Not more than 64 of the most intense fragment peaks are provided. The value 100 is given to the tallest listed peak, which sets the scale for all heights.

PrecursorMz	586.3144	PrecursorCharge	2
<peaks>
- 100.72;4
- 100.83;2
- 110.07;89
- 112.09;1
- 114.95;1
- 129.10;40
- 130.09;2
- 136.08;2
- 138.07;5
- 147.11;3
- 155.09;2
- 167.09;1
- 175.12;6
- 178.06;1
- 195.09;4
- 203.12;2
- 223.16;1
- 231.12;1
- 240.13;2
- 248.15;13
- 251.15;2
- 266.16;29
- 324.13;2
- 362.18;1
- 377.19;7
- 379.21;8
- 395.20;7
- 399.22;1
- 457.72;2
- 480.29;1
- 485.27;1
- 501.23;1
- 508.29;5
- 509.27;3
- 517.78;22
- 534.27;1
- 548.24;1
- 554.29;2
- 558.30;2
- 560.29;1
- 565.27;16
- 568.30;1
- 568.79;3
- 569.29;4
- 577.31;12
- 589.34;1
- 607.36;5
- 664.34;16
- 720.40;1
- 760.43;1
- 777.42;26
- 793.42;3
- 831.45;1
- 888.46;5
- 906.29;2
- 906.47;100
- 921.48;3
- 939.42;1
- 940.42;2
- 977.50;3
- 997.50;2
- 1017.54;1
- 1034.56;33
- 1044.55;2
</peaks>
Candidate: HKELVGEGFR (prob. 99%)
Calculated monoisotopic mass: 1170.6146 Da | Precursor mass error: -0.3 ppm | Bonds covered: 7 of 9
Peaks accounted for:
110.07	Imm-H
112.09	Imm-R-NH3
175.12	y1
248.15	b2-H2O
266.16	b2
362.18	y3-NH3
377.19	b3-H2O
379.21	y3
395.20	b3
399.22	ELVG internal
480.29	a4
508.29	b4
509.27	y9-NH3++
517.78	y9++
548.24	y5-NH3
565.27	y5
577.31	prec-H2O++
589.34	b5-H2O
607.36	b5
664.34	y6
777.42	y7
793.42	b7
888.46	y8-H2O
906.47	y8
997.50	b9
1017.54	y9-NH3
1034.56	y9

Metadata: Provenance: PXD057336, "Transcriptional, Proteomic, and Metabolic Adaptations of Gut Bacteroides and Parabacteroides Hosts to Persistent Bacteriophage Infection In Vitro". Protease used: trypsin. Peptides were fragmented with HCD and the spectra were recorded on Orbitrap Exploris 480.